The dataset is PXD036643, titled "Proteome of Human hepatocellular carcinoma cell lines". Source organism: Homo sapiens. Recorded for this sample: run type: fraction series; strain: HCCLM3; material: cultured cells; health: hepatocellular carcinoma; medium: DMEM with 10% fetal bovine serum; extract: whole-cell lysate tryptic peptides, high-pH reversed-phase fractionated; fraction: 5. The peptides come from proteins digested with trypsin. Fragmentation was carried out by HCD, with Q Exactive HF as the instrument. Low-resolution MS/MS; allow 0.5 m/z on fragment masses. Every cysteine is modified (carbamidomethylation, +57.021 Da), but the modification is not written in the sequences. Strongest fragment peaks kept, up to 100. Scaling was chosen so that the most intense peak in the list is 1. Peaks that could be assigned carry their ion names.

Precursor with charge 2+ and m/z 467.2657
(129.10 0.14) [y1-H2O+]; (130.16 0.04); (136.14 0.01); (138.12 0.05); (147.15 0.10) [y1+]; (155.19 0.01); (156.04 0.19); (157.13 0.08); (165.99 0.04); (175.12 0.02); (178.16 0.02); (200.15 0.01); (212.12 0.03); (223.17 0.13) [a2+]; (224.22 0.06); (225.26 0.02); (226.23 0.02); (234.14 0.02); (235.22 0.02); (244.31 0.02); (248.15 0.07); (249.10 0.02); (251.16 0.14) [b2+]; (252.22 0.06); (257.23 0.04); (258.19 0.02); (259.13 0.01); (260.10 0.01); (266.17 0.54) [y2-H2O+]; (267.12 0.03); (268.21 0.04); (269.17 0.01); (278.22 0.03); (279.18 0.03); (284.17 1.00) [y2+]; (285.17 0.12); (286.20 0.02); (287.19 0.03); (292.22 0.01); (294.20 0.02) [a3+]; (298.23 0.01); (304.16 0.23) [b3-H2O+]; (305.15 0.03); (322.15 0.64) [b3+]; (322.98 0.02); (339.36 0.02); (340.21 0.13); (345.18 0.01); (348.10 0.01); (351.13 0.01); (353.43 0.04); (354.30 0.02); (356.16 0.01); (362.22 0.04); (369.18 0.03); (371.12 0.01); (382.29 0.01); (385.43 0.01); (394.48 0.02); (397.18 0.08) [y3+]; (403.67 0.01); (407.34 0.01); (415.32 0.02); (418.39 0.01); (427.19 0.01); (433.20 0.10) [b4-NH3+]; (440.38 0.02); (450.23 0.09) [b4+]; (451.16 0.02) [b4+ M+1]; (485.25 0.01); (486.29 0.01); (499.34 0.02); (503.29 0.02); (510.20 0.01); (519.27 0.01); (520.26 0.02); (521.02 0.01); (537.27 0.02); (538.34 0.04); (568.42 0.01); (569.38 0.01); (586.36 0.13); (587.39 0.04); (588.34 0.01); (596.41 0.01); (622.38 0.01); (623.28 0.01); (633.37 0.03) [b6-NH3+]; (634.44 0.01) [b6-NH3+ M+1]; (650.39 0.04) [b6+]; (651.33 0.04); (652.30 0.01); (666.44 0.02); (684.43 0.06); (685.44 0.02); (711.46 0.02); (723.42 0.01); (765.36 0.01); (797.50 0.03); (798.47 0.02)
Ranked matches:
- HLAQSLHK (strong, 95%)
Modified residues: none
Molecular formula: C41H68N14O11
Monoisotopic mass: 932.5192 Da
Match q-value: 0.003
Source protein: Exportin-2 (CSE1L, P55060)
Order taken from the database: H1-L2